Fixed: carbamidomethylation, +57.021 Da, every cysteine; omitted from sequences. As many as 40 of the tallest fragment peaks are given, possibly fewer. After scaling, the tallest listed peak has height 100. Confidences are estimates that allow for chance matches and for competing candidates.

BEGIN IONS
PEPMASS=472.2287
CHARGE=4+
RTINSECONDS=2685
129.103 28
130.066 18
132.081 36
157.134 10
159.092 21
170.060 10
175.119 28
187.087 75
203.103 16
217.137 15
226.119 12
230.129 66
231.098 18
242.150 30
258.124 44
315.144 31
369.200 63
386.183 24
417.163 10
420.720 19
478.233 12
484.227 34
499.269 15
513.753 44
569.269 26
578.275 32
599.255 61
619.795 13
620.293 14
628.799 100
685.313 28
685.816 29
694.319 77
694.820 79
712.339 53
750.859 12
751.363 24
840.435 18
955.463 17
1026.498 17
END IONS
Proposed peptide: AWGAIMTEADKVSELHQ (probable, 90%)
Intensity explained: 56%
Source protein: Protein kinase C and casein kinase substrate in neurons protein 1 (PACSIN1, Q9BY11)
Protein positions: 83-99
Neutral mass: 1884.886 Da
Peak assignments: 159.092 [W immonium], 230.129 [a2], 258.124 [b2], 315.144 [b3], 386.183 [b4], 478.233 [y8^2], 499.269 [b5], 513.753 [y9^2], 569.269 [y10-H2O^2], 578.275 [y10^2], 619.795 [y11-H2O^2], 620.293 [y11-NH3^2], 628.799 [y11^2], 685.313 [y12-H2O^2], 685.816 [y12-NH3^2], 694.319 [y12^2], 694.820 [y12^2 13C], 750.859 [y13^2], 840.435 [y7], 955.463 [y8], 1026.498 [y9]

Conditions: Organism: Homo sapiens. For these spectra the fragmentation method was HCD.